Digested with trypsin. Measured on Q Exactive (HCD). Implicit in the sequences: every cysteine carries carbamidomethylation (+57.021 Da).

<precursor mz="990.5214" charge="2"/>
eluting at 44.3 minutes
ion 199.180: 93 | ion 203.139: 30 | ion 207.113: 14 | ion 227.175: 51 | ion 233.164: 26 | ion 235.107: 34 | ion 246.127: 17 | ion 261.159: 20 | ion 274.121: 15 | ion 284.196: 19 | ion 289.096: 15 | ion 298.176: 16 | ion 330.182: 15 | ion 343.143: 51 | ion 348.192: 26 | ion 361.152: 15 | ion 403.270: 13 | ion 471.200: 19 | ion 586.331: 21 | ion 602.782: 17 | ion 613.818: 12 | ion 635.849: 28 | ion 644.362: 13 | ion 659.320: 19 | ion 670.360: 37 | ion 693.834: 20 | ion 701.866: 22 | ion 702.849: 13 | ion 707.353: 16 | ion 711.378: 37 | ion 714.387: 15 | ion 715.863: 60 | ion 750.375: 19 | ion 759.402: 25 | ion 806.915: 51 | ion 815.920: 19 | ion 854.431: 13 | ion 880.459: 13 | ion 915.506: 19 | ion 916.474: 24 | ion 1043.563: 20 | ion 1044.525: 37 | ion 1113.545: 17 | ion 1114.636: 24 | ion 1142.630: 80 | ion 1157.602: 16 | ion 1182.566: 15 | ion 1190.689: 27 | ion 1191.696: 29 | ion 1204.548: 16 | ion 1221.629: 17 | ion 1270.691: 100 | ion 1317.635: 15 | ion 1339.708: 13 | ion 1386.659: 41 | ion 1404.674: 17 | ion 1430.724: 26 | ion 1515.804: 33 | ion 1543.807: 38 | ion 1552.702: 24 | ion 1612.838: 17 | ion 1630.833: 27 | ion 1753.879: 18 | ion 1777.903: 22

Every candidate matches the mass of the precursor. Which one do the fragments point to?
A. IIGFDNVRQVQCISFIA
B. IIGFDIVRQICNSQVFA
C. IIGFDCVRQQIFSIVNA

Answer: A (IIGFDNVRQVQCISFIA). Matched b and y ions: 17 for A, 3 for B and 3 for C.

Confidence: secure
Peak annotations: 199.180: a2, 203.139: y2, 207.113: int SF-CO, 227.175: b2, 233.164: int FI-CO, 235.107: int SF, 246.127: int CI-CO, 261.159: int FI, 274.121: int CI, 284.196: b3, 289.096: int QC, 330.182: int ISF-H2O, 343.143: int CIS-H2O, 348.192: int ISF, 361.152: int CIS, 635.849: b11++, 707.353: b12-NH3++, 715.863: b12++, 759.402: b7, 806.915: b14-H2O++, 815.920: b14++, 915.506: b8, 1043.563: b9, 1114.636: a10, 1142.630: b10, 1221.629: y10, 1270.691: b11, 1430.724: b12, 1515.804: a13, 1543.807: b13, 1612.838: b14-H2O, 1630.833: b14, 1753.879: y15, 1777.903: b15